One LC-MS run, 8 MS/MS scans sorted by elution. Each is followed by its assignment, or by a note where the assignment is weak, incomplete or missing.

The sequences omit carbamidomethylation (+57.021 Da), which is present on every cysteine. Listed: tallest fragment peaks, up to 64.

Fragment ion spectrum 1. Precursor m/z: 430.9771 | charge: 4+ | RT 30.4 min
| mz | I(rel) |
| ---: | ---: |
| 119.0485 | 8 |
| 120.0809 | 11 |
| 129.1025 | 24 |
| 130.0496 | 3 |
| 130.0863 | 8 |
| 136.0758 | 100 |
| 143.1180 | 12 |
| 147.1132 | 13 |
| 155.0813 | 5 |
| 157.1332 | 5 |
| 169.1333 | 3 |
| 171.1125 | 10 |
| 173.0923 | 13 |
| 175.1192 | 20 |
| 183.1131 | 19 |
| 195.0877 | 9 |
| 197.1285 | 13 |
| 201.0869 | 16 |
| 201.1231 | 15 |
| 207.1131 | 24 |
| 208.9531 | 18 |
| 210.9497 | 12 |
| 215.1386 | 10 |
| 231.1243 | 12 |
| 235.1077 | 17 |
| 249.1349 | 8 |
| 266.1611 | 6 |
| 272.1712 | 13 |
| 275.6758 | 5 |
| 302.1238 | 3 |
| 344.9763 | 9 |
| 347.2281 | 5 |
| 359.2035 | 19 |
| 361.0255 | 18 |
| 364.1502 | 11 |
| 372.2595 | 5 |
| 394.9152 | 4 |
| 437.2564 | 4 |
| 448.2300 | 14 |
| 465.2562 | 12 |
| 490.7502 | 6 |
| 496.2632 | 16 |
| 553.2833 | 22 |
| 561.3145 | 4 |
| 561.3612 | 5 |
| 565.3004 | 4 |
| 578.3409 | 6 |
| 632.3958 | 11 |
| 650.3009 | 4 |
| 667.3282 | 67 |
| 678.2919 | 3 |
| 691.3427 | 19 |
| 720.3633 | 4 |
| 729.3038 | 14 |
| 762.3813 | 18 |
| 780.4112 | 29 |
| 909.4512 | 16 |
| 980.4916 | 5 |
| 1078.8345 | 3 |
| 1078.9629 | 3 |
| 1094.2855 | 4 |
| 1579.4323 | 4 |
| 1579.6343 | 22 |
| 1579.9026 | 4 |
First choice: KHQAIYAEINGHSPR [very strong, 99%]
What each peak is: 175.1192 is y1; 272.1712 is y2; 359.2035 is y3; 496.2632 is y4; 553.2833 is y5; 667.3282 is y6; 780.4112 is y7; 909.4512 is y8; 980.4916 is y9; 490.7502 is y9++; 266.1611 is b2; 465.2562 is b4; 578.3409 is b5; 650.3009 is y6-NH3; 249.1349 is b2-NH3; 448.2300 is b4-NH3; 561.3145 is b5-NH3; 173.0923 is int. AE-CO; 195.0877 is int. GH; 201.0869 is int. AE; 207.1131 is int. YA-CO; 235.1077 is int. YA; 364.1502 is int. YAE; 136.0758 is imm. Y

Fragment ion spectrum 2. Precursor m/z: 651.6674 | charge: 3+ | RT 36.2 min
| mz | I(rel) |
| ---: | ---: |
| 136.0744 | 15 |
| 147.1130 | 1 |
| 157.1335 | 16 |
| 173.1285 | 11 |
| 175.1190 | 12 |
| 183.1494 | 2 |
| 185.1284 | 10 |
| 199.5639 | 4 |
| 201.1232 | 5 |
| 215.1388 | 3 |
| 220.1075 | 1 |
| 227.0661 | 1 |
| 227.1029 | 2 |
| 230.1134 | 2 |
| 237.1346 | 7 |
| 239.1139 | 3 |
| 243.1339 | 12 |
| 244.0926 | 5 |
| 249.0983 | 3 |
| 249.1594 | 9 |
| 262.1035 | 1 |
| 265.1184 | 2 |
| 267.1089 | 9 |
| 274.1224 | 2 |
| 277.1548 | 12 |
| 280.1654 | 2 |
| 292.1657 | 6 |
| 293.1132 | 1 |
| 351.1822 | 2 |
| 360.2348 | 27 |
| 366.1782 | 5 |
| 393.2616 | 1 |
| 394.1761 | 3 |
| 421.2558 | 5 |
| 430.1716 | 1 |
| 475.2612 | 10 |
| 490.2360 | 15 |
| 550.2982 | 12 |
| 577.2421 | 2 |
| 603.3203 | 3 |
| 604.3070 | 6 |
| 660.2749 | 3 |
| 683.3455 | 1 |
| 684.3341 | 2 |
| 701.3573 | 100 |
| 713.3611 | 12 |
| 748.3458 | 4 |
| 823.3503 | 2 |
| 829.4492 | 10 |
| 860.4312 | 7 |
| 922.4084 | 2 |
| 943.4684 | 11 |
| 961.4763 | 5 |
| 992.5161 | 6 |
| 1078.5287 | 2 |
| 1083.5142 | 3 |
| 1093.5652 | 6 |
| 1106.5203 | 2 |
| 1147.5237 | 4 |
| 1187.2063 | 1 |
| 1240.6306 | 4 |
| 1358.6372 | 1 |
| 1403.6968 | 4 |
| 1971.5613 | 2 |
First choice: ALVHEYFTYKPEDGKR [very strong, 99%]
What each peak is: 175.1190 is y1; 360.2348 is y3; 475.2612 is y4; 604.3070 is y5; 701.3573 is y6; 351.1822 is y6++; 829.4492 is y7; 992.5161 is y8; 1093.5652 is y9; 1240.6306 is y10; 1403.6968 is y11; 185.1284 is b2; 421.2558 is b4; 550.2982 is b5; 713.3611 is b6; 860.4312 is b7; 961.4763 is b8; 683.3455 is y6-H2O; 684.3341 is y6-NH3; 943.4684 is b8-H2O; 1106.5203 is b9-H2O; 157.1335 is a2; 393.2616 is a4; 227.1029 is int. PE; 237.1346 is int. VH; 239.1139 is int. HE-CO; 249.0983 is int. HE-H2O; 265.1184 is int. TY; 267.1089 is int. HE; 292.1657 is int. YK; 293.1132 is int. EY; 366.1782 is int. VHE; 430.1716 is int. HEY; 577.2421 is int. HEYF; 136.0744 is imm. Y

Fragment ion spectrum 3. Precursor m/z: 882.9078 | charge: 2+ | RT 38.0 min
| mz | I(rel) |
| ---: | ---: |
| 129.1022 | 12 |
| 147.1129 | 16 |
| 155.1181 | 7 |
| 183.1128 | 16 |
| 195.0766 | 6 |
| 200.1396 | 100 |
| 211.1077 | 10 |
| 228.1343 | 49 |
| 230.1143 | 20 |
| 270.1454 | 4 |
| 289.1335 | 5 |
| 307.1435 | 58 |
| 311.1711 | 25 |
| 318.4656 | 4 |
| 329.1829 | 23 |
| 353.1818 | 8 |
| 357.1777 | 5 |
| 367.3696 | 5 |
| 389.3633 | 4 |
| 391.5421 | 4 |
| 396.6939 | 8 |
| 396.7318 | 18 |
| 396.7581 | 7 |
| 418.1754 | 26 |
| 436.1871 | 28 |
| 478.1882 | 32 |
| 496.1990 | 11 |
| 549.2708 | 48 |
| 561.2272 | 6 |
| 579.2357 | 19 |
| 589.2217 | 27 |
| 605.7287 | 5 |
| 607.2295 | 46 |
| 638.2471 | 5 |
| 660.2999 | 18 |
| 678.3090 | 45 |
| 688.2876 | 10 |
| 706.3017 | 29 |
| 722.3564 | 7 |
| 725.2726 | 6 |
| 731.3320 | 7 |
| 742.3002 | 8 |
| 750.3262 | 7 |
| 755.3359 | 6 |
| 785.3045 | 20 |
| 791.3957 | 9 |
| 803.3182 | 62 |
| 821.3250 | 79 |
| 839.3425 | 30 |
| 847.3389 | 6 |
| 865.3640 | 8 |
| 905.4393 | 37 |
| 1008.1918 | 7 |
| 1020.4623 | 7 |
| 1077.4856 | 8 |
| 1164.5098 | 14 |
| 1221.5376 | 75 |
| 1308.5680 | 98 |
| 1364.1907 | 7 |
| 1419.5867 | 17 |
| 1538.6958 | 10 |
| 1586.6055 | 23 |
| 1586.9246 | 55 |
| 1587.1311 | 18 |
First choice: NLTQSGSGDNLELECK [very strong, 99%]
What each peak is: 147.1129 is y1; 307.1435 is y2; 436.1871 is y3; 549.2708 is y4; 678.3090 is y5; 791.3957 is y6; 905.4393 is y7; 1020.4623 is y8; 1077.4856 is y9; 1164.5098 is y10; 1221.5376 is y11; 1308.5680 is y12; 228.1343 is b2; 329.1829 is b3; 129.1022 is y1-H2O; 289.1335 is y2-H2O; 418.1754 is y3-H2O; 660.2999 is y5-H2O; 1419.5867 is y13-NH3; 211.1077 is b2-NH3; 311.1711 is b3-H2O; 200.1396 is a2; 230.1143 is int. TQ; 357.1777 is int. NLE

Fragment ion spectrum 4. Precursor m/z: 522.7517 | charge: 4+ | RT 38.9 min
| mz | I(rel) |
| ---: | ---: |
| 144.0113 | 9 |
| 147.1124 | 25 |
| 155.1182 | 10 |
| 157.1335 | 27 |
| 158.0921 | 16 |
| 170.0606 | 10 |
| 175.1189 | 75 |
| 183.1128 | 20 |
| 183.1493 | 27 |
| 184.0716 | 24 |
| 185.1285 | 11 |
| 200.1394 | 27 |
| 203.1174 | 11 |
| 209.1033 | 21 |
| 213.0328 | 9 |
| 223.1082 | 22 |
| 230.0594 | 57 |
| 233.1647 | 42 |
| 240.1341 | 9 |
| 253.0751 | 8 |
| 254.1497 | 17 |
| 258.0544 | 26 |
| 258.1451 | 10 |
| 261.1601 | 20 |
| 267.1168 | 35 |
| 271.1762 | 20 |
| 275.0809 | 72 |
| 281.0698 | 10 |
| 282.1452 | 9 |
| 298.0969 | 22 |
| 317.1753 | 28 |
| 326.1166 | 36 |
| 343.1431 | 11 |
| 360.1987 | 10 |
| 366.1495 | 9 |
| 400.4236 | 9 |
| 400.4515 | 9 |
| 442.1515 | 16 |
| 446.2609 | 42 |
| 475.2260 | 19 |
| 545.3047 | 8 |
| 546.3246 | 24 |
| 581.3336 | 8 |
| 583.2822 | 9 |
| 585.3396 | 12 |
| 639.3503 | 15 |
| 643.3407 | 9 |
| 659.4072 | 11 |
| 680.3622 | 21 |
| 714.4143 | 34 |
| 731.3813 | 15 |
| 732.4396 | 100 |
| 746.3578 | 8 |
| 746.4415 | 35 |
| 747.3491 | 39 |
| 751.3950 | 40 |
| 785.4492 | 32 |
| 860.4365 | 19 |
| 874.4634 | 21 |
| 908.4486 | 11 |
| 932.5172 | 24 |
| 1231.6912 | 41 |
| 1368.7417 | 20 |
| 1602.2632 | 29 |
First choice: CNIGDCHASGQRPISFIR [strong, 90%]
What each peak is: 175.1189 is y1; 732.4396 is y6; 1231.6912 is y11; 1368.7417 is y12; 275.0809 is b2; 158.0921 is y1-NH3; 271.1762 is y2-NH3; 258.0544 is b2-NH3

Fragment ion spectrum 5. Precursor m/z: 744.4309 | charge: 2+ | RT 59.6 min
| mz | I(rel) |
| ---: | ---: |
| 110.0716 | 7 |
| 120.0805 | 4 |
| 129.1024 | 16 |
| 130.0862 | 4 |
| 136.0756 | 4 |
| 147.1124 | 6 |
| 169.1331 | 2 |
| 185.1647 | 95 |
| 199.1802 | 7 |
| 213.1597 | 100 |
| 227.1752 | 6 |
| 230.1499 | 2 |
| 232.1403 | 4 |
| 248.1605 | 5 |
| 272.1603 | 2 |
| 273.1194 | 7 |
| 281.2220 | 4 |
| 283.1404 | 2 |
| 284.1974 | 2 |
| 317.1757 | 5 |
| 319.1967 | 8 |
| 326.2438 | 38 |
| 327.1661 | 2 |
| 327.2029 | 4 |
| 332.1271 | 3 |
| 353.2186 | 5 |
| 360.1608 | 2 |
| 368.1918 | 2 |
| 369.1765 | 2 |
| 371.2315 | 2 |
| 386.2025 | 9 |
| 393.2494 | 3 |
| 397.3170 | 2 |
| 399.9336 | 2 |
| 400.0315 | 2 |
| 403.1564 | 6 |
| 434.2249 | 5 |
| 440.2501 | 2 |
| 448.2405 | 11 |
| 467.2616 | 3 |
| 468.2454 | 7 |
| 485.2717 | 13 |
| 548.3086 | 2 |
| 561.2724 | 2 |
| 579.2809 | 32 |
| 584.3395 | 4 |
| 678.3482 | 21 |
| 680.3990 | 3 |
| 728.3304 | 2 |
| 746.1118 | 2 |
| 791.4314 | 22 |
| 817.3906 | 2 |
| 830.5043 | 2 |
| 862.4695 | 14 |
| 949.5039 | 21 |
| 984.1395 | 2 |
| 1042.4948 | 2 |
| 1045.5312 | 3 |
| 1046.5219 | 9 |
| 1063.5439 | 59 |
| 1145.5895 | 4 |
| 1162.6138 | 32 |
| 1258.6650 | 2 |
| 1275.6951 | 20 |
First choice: VILVNSALVMEATK [very strong, 99%]
What each peak is: 147.1124 is y1; 248.1605 is y2; 319.1967 is y3; 448.2405 is y4; 579.2809 is y5; 678.3482 is y6; 791.4314 is y7; 862.4695 is y8; 949.5039 is y9; 1063.5439 is y10; 1162.6138 is y11; 1275.6951 is y12; 213.1597 is b2; 326.2438 is b3; 129.1024 is y1-H2O; 130.0862 is y1-NH3; 230.1499 is y2-H2O; 561.2724 is y5-H2O; 1045.5312 is y10-H2O; 1046.5219 is y10-NH3; 1145.5895 is y11-NH3; 1258.6650 is y12-NH3; 680.3990 is b7-NH3; 185.1647 is a2; 199.1802 is int. IL-CO; 227.1752 is int. IL; 272.1603 is int. SAL; 273.1194 is int. NSA; 284.1974 is int. ALV; 327.2029 is int. LVN; 332.1271 is int. MEA; 360.1608 is int. VME; 371.2315 is int. SALV; 386.2025 is int. NSAL

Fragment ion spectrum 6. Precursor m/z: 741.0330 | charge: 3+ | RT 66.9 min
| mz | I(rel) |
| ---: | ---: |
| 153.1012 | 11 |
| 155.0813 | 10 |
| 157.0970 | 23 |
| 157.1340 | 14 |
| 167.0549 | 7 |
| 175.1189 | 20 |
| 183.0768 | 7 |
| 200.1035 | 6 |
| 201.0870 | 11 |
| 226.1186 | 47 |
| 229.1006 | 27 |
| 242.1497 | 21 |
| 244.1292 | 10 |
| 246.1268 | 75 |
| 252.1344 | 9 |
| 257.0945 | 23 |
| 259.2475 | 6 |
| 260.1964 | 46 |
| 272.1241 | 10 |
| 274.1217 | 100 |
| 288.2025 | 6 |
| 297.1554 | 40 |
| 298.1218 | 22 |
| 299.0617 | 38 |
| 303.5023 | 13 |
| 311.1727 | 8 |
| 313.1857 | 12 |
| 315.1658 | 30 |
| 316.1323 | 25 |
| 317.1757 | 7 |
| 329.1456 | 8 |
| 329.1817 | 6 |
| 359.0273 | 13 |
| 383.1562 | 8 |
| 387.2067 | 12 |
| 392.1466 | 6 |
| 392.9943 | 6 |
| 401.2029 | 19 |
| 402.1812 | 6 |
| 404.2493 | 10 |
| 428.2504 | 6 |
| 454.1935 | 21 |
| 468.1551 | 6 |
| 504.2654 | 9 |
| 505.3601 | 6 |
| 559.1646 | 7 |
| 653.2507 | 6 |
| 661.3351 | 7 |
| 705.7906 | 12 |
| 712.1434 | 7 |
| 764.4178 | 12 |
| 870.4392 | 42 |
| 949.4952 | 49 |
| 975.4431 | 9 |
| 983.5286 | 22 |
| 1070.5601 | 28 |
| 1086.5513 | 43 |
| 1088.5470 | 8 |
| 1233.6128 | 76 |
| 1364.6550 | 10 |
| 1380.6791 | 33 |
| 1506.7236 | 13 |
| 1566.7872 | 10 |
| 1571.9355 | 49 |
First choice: ICIQAEAAMFHGQLFEDLK [very strong, 99%]
What each peak is: 260.1964 is y2; 504.2654 is y4; 764.4178 is y6; 949.4952 is y8; 1086.5513 is y9; 1233.6128 is y10; 1364.6550 is y11; 1506.7236 is y13; 274.1217 is b2; 387.2067 is b3; 246.1268 is a2; 272.1241 is int. AEA; 313.1857 is int. IQA; 329.1456 is int. QAE; 392.1466 is int. FED; 402.1812 is int. CIQ
Probably co-isolated: GVSAIPMSVFYSISNQHLGSK [z=3] - 157.0970 is b2; 244.1292 is b3; 315.1658 is b4; 404.2493 is y4; 428.2504 is b5; 870.4392 is y8; 983.5286 is y9; 1070.5601 is y10; 1380.6791 is y12; 1566.7872 is y14

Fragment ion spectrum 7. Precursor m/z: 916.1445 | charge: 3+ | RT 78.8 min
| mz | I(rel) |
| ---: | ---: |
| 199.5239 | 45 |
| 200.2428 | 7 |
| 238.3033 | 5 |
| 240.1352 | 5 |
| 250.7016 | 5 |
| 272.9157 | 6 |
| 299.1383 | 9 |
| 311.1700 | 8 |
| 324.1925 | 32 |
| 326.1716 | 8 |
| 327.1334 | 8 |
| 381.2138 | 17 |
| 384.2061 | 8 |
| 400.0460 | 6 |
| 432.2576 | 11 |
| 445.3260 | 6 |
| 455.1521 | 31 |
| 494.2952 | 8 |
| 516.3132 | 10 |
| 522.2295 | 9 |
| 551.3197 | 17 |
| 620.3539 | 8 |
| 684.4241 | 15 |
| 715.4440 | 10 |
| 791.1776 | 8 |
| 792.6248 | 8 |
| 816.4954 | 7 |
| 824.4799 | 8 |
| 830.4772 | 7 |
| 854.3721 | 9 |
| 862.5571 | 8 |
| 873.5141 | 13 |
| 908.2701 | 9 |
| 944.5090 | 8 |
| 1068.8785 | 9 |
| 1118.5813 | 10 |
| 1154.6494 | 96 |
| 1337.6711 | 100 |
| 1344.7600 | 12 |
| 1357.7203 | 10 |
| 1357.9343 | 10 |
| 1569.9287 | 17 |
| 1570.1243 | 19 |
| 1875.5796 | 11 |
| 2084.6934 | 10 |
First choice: (pyro)-QGNDGLDGLGNLGPSTLPINSNLGLAQK [weak, 60%]
What each peak is: 516.3132 is y5; 830.4772 is y8; 944.5090 is y9; 1154.6494 is y11; 455.1521 is b5

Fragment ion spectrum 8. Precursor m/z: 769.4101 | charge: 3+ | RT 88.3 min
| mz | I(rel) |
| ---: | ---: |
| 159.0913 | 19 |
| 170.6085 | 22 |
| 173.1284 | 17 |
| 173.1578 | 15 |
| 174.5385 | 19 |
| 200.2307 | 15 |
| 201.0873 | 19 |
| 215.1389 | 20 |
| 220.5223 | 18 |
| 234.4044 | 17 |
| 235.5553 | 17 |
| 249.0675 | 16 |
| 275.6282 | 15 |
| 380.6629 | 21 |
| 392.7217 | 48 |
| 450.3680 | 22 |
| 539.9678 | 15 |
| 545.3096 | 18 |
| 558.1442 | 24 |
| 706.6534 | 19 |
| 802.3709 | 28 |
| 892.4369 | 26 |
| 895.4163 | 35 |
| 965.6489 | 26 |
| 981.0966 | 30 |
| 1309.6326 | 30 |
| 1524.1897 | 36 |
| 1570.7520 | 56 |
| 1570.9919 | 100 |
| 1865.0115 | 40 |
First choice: EALTLLDKLVESVDYAEELR [weak, 60%]
What each peak is: 895.4163 is y7; 1309.6326 is y11; 201.0873 is b2

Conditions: The sample originates from Schistosoma mansoni. Recorded for this sample: material: esophageal fragment; time: adult, 45 days after mouse infection. enzyme=trypsin.